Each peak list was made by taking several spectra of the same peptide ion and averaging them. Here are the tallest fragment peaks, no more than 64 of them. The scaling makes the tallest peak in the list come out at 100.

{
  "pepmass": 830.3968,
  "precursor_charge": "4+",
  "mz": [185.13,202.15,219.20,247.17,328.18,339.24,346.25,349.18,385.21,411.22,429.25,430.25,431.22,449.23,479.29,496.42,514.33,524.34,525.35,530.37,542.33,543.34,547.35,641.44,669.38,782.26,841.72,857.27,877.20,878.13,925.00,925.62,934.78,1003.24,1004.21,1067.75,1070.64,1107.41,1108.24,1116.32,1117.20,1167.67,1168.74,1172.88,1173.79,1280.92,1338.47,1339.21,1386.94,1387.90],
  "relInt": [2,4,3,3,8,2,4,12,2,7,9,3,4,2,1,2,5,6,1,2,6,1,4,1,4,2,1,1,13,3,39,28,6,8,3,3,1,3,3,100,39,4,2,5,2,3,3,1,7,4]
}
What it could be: {"SNM[+15.9949]VVPDDTIPEHDAQTREPPVNIQEQSR": "99%"}
Modifications: oxidation on M3 | Theoretical neutral mass: 3317.5582 Da | Matched intensity: 53%
Peak annotations: 202.15: b2, 349.18: b3, 431.22: b4-NH3, 547.35: b5, 782.26: y20+++, 877.20: y15++, 925.00: y24+++ or b17-H2O++, 934.78: y16++, 1116.32: y19++, 1172.88: y20++, 1280.92: y22++, 1338.47: y23++, 1386.94: y24++

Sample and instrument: Organism of origin: Zea mays. The experiment used HCD for fragmentation. Expect fragment mass errors of up to 0.5 m/z.